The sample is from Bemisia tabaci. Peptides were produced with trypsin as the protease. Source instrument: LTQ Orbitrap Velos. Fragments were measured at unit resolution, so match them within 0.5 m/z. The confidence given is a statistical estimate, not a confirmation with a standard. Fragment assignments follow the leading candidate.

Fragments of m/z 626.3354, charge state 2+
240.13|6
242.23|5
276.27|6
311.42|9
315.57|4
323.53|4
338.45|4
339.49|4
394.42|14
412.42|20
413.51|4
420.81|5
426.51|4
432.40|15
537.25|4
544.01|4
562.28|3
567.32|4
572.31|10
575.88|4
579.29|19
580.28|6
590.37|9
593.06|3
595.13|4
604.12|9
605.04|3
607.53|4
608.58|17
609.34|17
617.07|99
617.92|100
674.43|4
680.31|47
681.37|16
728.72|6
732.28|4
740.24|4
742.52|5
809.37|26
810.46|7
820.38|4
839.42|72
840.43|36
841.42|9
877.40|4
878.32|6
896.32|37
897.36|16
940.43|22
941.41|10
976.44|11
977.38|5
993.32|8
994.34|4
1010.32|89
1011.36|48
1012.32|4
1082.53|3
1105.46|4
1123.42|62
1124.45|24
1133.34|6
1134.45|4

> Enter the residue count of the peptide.
11 residues.

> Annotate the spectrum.
276.27 [y2]; 432.40 [y4]; 579.29 [y5]; 680.31 [y6]; 809.37 [y7]; 896.32 [y8]; 1010.32 [y9]; 1123.42 [y10]; 242.23 [b2]; 572.31 [b5]; 820.38 [b7]; 877.40 [b8]; 976.44 [b9]; 878.32 [y8-H2O]; 993.32 [y9-NH3]; 1105.46 [y10-H2O]; 617.07 [prec-H2O++]; 580.28 [y5 13C]; 681.37 [y6 13C]; 810.46 [y7 13C]; 897.36 [y8 13C]; 977.38 [b9 13C]; 994.34 [y9-NH3 13C]; 1011.36 [y9 13C]; 1124.45 [y10 13C]

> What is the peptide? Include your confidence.
KLNSETFGVTR
Reliability: confident

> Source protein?
Uncharacterized protein (BEMITA_LOCUS430, A0A9P0G1D4), residues 446 to 456.

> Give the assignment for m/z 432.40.
m/z 432.40 is due to y4, that is, the last 4 residues (GVTR), charge 1+.

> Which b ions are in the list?
b2, b5, b7, b8 and b9.